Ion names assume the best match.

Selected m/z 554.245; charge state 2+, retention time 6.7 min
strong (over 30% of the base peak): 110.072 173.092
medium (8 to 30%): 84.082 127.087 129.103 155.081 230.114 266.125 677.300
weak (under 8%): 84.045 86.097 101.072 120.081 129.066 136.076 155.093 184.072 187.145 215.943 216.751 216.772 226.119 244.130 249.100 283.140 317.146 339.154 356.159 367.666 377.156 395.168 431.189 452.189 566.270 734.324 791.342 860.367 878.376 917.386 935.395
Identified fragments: {"173.092": "y2", "110.072": "immonium H", "230.114": "y3", "155.081": "y2-H2O", "266.125": "b2", "677.300": "b6", "452.189": "b4", "395.168": "b3", "935.395": "b10", "84.045": "immonium E-H2O", "377.156": "b3-H2O", "917.386": "b10-H2O", "249.100": "b2-NH3", "101.072": "immonium Q", "226.119": "int PQ", "878.376": "b9", "339.154": "b6++", "431.189": "y6", "317.146": "y4", "791.342": "b8", "283.140": "int GPQ", "860.367": "b9-H2O", "367.666": "b7++", "734.324": "b7", "356.159": "y5-H2O"}
Candidate: HQEGPQGGSGPG [confident]
Elemental formula: C44H66N16O18
Calculated mass: 1106.4741 Da
Intensity explained: 73%
Backbone bonds with an ion: 8 of 11
Protein match: Larval cuticle protein LCP-30 (HERILL_LOCUS123, A0A7R8YL41)
Observed mass: 1106.475 Da
Residues whose order the peaks leave open: H1-Q2, P5-Q6, P11-G12

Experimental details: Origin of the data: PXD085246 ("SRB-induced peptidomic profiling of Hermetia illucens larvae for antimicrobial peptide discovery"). Sample organism: Hermetia illucens. The study looks for antimicrobial peptides that black soldier fly larvae make when challenged with the sulfate-reducing bacterium Desulfovibrio vulgaris. Fifth-instar larvae injected with D. vulgaris were compared with untreated control larvae by peptidomics, and upregulated peptides were screened as antimicrobial candidates. Conditions of this sample: material: whole larvae; time: fifth-instar larvae, 24 h after challenge; treatment: untreated control; extract: 8 M urea lysate, ultrafiltration filtrate (peptides). No protease step here; the peptides were measured undigested. These are HCD spectra acquired on Q Exactive HF-X.